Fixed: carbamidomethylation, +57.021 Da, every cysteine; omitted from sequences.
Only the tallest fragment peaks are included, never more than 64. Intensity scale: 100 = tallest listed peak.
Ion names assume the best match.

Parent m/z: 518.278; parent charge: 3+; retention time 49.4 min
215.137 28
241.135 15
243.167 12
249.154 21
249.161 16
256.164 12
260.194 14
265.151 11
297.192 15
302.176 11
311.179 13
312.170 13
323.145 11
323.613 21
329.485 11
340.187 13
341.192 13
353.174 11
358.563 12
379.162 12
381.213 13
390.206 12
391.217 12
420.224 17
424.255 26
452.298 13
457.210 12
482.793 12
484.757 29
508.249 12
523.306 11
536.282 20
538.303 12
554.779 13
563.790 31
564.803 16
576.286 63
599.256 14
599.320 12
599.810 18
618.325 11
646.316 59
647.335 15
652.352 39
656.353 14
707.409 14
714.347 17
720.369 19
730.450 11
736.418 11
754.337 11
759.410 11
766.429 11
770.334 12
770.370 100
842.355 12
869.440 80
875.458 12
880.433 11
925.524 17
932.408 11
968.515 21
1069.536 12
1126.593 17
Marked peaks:
* 215.14 = a2
* 256.16 = int(VVG)
* 390.21 = y4
* 484.76 = y9^2
* 554.78 = y11-18^2
* 563.79 = y11^2
* 576.29 = y5
* 599.32 = y12^2
* 647.34 = y13-17^2
* 720.37 = y14^2
* 770.37 = y7
* 869.44 = y8
* 968.52 = y9
* 1069.54 = y10
* 1126.59 = y11
Call: LEIAGTVVGHWAGSR
Reliability: almost certain, 99%
Runners-up: n/a
Modifications: none
Protein's organism: Homo sapiens
Measured neutral mass: 1551.812 Da
Order not fixed by the main ion series: E2-I3, G9-H10, A12-R15

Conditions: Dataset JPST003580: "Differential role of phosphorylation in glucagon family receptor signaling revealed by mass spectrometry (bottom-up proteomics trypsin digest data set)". The sample was prepared from Homo sapiens. Proteolytic enzyme: trypsin.